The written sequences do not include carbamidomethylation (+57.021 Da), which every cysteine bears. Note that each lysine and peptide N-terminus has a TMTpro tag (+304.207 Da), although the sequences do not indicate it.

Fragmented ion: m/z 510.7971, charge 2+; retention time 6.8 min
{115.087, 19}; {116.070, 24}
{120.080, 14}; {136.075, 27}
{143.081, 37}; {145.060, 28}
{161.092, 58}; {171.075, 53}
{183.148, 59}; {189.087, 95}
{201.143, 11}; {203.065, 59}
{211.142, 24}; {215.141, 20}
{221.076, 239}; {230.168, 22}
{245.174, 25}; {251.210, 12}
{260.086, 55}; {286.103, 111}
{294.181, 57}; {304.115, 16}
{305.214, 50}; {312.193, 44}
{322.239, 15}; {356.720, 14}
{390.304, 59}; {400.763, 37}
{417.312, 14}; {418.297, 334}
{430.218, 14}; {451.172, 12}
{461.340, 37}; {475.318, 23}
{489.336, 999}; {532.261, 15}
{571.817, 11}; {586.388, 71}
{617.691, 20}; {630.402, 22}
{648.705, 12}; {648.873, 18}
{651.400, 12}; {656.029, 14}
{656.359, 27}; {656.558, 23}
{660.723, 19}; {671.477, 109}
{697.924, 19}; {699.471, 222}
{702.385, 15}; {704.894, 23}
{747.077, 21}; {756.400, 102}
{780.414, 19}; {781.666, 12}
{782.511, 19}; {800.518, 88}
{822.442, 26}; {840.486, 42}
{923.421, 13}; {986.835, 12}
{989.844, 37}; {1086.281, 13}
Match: LAPITSD (very likely)
Calculated monoisotopic mass: 1019.5824 Da; Matched intensity: 72%; Bonds covered: 5 of 6; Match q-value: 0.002; Protein: Pyruvate kinase PKM (PKM, P14618); Organism: Homo sapiens; Precursor neutral mass: 1019.580 Da; Cleavage: one end was not made by the enzyme; Order not fixed by the main ion series: S6-D7
Annotation:
ion	m/z
b2	489.336
b1	418.297
y2	221.076
b4	699.471
a4	671.477
int(TS)	189.087
b5	800.518
b3	586.388
int(PI-CO)	183.148
y2-H2O	203.065
a1	390.304
int(TS-CO)	161.092
int(PIT-H2O)	294.181
int(TS-H2O)	171.075
whole tag	305.214
int(PIT)	312.193
a2	461.340
int(PI)	211.142
int(IT)	215.141
b5-H2O	782.511
y3-H2O	304.115
y5	532.261

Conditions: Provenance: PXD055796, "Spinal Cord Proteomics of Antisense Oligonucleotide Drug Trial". Species: Homo sapiens. The sample: run type: fraction series; material: spinal cord tissue; extract: high-pH reversed-phase peptide fraction; fraction: 87. Proteins were subjected to digestion with trypsin. MS/MS on Orbitrap Astral, fragmentation by HCD.